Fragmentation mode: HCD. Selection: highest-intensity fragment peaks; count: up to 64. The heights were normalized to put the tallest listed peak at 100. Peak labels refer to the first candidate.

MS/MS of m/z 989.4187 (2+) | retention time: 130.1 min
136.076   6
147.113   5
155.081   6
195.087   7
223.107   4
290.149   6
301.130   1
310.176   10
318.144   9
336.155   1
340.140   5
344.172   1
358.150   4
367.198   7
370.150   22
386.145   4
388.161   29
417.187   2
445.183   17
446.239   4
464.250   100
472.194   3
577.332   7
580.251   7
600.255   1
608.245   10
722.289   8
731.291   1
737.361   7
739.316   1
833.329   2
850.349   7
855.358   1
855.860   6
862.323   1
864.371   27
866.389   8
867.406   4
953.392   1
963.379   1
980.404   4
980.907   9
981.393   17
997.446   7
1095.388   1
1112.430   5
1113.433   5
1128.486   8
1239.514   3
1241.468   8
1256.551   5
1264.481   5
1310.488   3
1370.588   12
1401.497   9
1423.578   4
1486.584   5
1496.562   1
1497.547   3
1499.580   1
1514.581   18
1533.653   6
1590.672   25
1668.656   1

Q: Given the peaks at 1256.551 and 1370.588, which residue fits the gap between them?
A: Taking the difference yields 114.037, in agreement with asparagine (N), residue mass 114.043.

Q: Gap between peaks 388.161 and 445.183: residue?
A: Here the gap is 57.022, a match for glycine (G) with its residue mass of 57.021.

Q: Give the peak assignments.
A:
147.113	y1 +K
310.176	y2 +Y
367.198	y3 +G
464.250	y4 +P
577.332	y5 +L
737.361	y6 +C[+57.0215]
997.446	y8 +ME
1128.486	y9 +M
1256.551	y10 +Q
1370.588	y11 +N
1533.653	y12 +Y
1590.672	y13 +G
864.371	y14++ +H
388.161	b3 +SYH
445.183	b4 +G
608.245	b5 +Y
722.289	b6 +N
850.349	b7 +Q
981.393	b8 +M
1112.430	b9 +M
1241.468	b10 +E
1401.497	b11 +C[+57.0215]
1514.581	b12 +L
1668.656	b14 +PG
446.239	y4-H2O
1239.514	y10-NH3
855.358	y14-H2O++
855.860	y14-NH3++
370.150	b3-H2O
963.379	b8-H2O
1496.562	b12-H2O
1497.547	b12-NH3
223.107	a2
417.187	a4
580.251	a5
953.392	a8
1486.584	a12
980.404	precursor-H2O++
980.907	precursor-NH3++
155.081	PG internal
195.087	HG internal
301.130	YH internal
318.144	PGY internal
358.150	YHG internal
472.194	HGYN internal
136.076	Imm-Y
1113.433	b9 isotope

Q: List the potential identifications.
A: SYHGYNQMMEC[+57.0215]LPGYK
Probability: 99%

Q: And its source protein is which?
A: Latent-transforming growth factor beta-binding protein 1 (LTBP1, Q14766), residues 602 to 617.

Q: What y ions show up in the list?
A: y1, y2, y3, y4, y5, y6, y8, y9, y10, y11, y12, y13 and y14.